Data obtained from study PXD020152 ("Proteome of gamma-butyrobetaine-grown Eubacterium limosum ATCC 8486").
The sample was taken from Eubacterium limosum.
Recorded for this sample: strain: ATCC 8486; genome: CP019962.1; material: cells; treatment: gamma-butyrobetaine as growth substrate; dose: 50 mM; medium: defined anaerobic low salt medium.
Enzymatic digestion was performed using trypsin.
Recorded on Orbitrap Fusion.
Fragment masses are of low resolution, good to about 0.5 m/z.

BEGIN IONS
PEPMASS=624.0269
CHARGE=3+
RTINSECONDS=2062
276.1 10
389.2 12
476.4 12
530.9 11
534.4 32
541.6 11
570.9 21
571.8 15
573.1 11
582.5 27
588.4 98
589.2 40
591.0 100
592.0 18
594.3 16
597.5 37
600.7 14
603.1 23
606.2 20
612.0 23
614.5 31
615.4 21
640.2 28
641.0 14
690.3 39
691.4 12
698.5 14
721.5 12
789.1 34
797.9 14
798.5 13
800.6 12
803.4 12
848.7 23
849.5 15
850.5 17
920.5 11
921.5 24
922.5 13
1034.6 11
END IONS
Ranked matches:
- LVEQGKDVVVLVDSLTR - 0.90
Mods: none; Error: +0.9 ppm; Cleavages seen: 6 of 16; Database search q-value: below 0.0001; Protein: Transcription termination factor Rho (rho, A0AAC9QTK4); Residues: 448-464; Taxon: Eubacterium limosum
Fragment ions: 276.1 -> y2 | 389.2 -> y3 | 476.4 -> y4 | 534.4 -> b10^2 | 591.0 -> b11^2 | 690.3 -> y6 | 691.4 -> y6 isotope | 789.1 -> b15-H2O^2 | 797.9 -> b15^2 | 803.4 -> y7 | 848.7 -> b16^2